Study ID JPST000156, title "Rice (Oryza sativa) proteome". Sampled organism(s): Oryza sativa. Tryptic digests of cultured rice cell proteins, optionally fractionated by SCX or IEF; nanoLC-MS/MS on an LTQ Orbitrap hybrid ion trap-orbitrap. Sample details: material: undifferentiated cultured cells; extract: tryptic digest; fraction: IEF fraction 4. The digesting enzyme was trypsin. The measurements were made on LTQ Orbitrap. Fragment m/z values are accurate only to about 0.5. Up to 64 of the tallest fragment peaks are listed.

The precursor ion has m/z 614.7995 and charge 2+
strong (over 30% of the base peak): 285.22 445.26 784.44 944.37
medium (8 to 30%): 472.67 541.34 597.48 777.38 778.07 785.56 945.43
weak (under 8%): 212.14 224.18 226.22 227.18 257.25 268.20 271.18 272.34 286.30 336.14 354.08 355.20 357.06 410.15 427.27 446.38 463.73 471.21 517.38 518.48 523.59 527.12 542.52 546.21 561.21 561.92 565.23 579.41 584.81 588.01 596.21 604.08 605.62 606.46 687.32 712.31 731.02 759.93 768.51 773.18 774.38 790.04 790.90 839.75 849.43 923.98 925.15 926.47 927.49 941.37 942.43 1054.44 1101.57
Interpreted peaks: 517.38 y4+, 784.44 y7+, 944.37 y8+, 472.67 y8++, 541.34 y9++, 285.22 b2+, 445.26 b3+, 712.31 b6+, 1054.44 b9+, 268.20 b2-NH3+, 257.25 a2+, 446.38 b3+ iso1, 518.48 y4+ iso1, 785.56 y7+ iso1, 945.43 y8+ iso1
Proposed peptide: FHC(cam)PAVNVER [0.99]
Monoisotopic mass: 1227.5819 Da
Mass error: +2.1 ppm
Bond coverage: 5 of 9
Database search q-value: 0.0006
Measured neutral mass: 1227.584 Da
Stretches of unproven order: P4-V6, N7-E9